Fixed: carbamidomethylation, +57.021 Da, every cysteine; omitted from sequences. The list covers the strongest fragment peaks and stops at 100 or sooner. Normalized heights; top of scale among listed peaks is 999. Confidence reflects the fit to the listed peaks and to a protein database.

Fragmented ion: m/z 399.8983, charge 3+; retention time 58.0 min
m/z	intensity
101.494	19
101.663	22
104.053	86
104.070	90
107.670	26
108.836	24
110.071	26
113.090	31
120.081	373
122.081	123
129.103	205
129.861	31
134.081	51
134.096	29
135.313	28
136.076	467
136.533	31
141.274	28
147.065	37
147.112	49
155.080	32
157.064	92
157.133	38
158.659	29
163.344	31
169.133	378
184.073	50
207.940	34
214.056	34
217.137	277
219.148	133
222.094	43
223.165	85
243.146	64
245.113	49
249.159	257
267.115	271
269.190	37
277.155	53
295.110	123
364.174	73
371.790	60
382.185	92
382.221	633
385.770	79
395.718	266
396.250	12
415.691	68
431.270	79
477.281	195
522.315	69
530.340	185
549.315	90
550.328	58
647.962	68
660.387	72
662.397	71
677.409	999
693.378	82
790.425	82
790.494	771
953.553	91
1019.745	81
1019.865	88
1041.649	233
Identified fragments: y_1 (147.11) | y_3 (431.27) | y_4 (530.34) | y_5 (677.41) | y_6 (790.49) | y_7 (953.55) | y_7(2+) (477.28) | y_1-H2O (129.10) | y_5-NH3 (660.39) | a_2 (217.14) | YL-CO internal (249.16) | MY-CO internal (267.12) | YL internal (277.16) | MY internal (295.11) | Imm-M (104.05) | Imm-F (120.08) | Imm-Y (136.08)
Shortlist:
1. LMYLFVRQK (99%)
PTMs: none
Monoisotopic mass: 1196.6740 Da
Explained intensity: 54%
Bond coverage: 6 of 8
From protein: Arachidonate 5-lipoxygenase-activating protein (ALOX5AP, P20292)
Location: 88-96
Protein's organism: Homo sapiens
Measured neutral mass: 1196.673 Da
Order taken from the database: L1-M2, R7-Q8

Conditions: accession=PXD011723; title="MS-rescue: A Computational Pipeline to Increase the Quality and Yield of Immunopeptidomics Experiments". Source species: Homo sapiens. Sample conditions: strain: Jurkat; material: cells; health: T-cell acute lymphoblastic leukemia; treatment: lysis with Triton X-100; dose: 0.113% (w/v); detergent concentration: high relative to critical micelle concentration; extract: HLA class I immunoprecipitation (W6/32); fraction: pooled odd fractions. Peptides analyzed as is, no protease digest. Data were collected on Orbitrap Fusion Lumos.